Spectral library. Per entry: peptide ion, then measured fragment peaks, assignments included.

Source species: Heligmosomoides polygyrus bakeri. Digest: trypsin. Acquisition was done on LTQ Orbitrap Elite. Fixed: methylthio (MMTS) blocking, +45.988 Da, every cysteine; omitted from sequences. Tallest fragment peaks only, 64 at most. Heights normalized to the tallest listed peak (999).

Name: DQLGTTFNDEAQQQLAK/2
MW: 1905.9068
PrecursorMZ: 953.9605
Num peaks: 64
101.072 14 Q immonium
130.087 23 y1-17
133.060 119
147.113 75 y1
185.093 20
214.148 13
216.098 46 a2
218.150 163 y2
227.069 86 b2-17
242.127 50
244.093 999 b2
257.123 16 internal-QQ
272.159 25 internal-LGT
300.119 26
327.167 57
329.179 15 a3
331.234 118 y3
355.195 37
357.177 179 b3
365.183 17
389.183 13
397.173 58 b4-17
414.200 97 b4
442.266 21 y4-17
459.292 104 y4
470.226 25
480.209 29
487.252 21 a5
497.235 53 b5-18
515.248 63 b5
563.249 19
570.330 23 y5-17
580.273 50
587.354 106 y5
598.285 83 b6-18
616.297 25 b6
646.320 15 y11^2
696.852 15
698.384 20 y6-17
715.410 91 y6
727.342 30
745.355 34 b7-18
763.364 13 b7
766.872 29 y14-18^2
775.878 20 y14^2
786.449 121 y7
814.403 29
823.414 68 y15-18^2
832.421 97 y15^2
915.493 89 y8
927.439 34
935.950 59
944.958 51 parent-18^2
1030.519 122 y9
1127.534 27 y10-17
1144.561 241 y10
1274.605 19 y11-17
1291.630 223 y11
1375.655 20 y12-17
1392.678 205 y12
1493.726 86 y13
1532.730 42 y14-18
1550.747 217 y14
1663.834 43 y15
Confidence: confident, 99%

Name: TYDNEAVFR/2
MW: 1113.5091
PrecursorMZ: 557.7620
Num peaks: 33
101.070 22
136.075 117 Y immonium
175.119 50 y1
193.096 22
219.116 17
230.077 13 internal-DN
237.123 999 a2
244.105 12
247.113 12
251.101 18 internal-YD-28
265.118 113 b2
279.099 41 internal-YD
305.161 17 y2-17
322.188 82 y2
359.120 13 internal-DNE
362.135 14 b3-18
380.146 48 b3
421.257 71 y3
430.160 19 internal-DNEA
449.168 11
492.294 169 y4
498.729 10 y8-17^2
507.239 19 y8^2
548.756 14 parent-18^2
603.326 11 y5-18
606.209 11 b5-17
621.336 78 y5
718.355 15 y6-17
735.380 203 y6
833.383 63 y7-17
850.406 766 y7
861.377 24
1013.470 58 y8
Confidence: confident, 99%

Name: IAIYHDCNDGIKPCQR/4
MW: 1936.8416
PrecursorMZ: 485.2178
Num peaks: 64
110.070 141 H immonium
120.080 45
129.101 523
136.075 216 Y immonium
143.117 33
157.133 480 a2
166.061 22
175.118 54 y1
185.128 238 b2
249.160 80 internal-IY-28
253.096 68
273.134 51 internal-YH-28
275.117 110 y4^2
277.152 18 internal-IY
284.103 36
301.129 138 internal-YH
330.651 35 y5-17^2
339.165 177 y5^2
414.214 39 internal-IYH
416.157 40 internal-YHD
424.218 285 y7^2
452.174 56 y3
457.257 26
481.728 30 y8^2
487.209 40
493.198 706 y12^3
532.201 34 y4-17
535.876 27
538.754 37 y9^2
541.878 59
547.553 732 y13^3
549.227 999 y4
585.248 254 y14^3
597.249 23
600.289 43
608.926 741 y15^3
613.247 122 y10^2
625.884 63
631.160 64
662.253 28 y11-17^2
670.764 471 y11^2
677.322 226 y5
688.182 26
730.286 57 y12-18^2
739.294 595 y12^2
773.273 20
790.405 23 y6
794.224 61
801.265 53
812.317 41 y13-17^2
820.826 383 y13^2
847.429 71 y7
851.243 41
907.307 26
929.368 16
936.338 23
962.459 20 y8
964.328 87
978.344 67
1035.365 114
1120.453 36 a10
1148.449 95 b10
1225.485 34 y10
1340.519 44 y11
Confidence: confident, 99%